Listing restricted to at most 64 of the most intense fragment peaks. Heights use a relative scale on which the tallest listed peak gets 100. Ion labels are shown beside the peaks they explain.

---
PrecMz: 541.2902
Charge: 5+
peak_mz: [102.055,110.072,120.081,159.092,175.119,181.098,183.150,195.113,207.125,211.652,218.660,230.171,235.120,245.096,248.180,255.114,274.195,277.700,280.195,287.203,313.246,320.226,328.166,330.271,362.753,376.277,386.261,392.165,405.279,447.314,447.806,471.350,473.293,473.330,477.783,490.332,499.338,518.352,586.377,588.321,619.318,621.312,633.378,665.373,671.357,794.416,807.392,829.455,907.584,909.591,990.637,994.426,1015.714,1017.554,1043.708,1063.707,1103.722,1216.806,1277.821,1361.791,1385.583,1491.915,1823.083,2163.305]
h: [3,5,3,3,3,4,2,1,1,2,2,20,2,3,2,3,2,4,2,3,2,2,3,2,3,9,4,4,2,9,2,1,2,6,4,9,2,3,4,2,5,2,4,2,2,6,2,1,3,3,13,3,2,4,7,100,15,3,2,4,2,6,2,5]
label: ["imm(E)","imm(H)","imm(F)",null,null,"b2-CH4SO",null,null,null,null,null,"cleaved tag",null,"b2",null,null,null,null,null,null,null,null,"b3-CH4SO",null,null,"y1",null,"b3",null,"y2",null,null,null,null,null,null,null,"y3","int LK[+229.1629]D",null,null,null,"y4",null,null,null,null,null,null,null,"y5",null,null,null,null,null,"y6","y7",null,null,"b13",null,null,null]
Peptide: M[+15.9949]PFPVNHGASSEDTLLK[+229.1629]DAAK[+229.1629] (98%)
PTMs: oxidation on M1, a TMT 6/10/11-plex tag on K17 and a TMT 6/10/11-plex tag on K21
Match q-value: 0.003
Source protein: Ubiquitin carboxyl-terminal hydrolase isozyme L1 (UCHL1, P09936)
Measured neutral mass: 2701.415 Da
Order not shown by the fragments: M1-P2, P4-D13

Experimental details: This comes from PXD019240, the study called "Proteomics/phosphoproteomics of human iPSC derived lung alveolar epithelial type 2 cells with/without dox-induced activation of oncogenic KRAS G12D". Species: Homo sapiens. The sample: strain: iPSC line with NKX2-1 GFP and SFTPC tdTomato reporters; material: iPSC-derived alveolar epithelial type 2 cells; genotype: doxycycline-inducible KRAS G12D in AAVS1; extract: whole proteome; tmt mix: doxycycline vs vehicle. The digestion used trypsin. Spectrometer: Q Exactive HF-X. Fragments with a clear isotope pattern were recalculated as singly charged ions.